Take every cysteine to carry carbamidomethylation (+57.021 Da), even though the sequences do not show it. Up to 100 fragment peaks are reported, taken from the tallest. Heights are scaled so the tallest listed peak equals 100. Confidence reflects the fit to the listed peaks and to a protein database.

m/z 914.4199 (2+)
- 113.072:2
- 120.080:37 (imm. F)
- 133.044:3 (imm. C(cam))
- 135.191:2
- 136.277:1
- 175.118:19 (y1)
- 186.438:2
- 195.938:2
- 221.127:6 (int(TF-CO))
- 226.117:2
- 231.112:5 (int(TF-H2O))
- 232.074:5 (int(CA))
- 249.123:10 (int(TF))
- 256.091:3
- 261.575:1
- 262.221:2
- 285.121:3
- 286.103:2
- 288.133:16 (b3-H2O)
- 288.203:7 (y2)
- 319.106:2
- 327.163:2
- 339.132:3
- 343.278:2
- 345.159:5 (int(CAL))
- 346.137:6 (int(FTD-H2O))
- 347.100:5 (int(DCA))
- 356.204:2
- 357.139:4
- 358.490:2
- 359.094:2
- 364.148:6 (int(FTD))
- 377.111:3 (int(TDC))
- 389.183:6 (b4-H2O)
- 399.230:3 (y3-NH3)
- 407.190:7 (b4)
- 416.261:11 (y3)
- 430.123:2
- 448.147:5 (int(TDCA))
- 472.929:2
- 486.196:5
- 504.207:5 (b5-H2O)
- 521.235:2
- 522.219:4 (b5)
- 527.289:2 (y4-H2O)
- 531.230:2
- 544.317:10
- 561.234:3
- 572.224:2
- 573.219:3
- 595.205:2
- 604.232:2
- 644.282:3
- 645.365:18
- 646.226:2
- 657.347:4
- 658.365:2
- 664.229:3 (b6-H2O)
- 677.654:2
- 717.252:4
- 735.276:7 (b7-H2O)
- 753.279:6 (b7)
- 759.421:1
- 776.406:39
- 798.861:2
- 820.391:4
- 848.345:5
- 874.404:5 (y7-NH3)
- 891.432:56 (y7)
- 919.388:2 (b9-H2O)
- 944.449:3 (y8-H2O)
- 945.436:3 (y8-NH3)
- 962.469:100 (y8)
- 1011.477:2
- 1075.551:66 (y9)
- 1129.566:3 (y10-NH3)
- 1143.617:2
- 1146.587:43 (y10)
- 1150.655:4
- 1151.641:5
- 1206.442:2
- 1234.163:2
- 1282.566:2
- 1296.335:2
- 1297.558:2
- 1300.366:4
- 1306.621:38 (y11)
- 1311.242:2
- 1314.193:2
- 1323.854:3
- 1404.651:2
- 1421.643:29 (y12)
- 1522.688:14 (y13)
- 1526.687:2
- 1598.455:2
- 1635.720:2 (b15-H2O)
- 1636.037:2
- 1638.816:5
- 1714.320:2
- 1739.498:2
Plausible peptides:
1) GTFTDCALANMTEQIR (0.99)
Modifications: only the fixed ones | Molecular formula: C75H122N22O27S2 | Theoretical neutral mass: 1826.8291 Da | Error: -2.1 ppm | Intensity explained: 72% | Bond coverage: 10 of 15 | Protein: Collagen alpha-2(VI) chain (COL6A2, P12110) | Species: Homo sapiens | Neutral mass: 1826.825 Da | Order not fixed by the main ion series: G1-F3, N10-E13

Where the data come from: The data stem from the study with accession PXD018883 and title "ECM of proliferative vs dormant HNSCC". The material is from Homo sapiens. For digestion, trypsin was used. The mass spectrometer was LTQ Orbitrap Velos.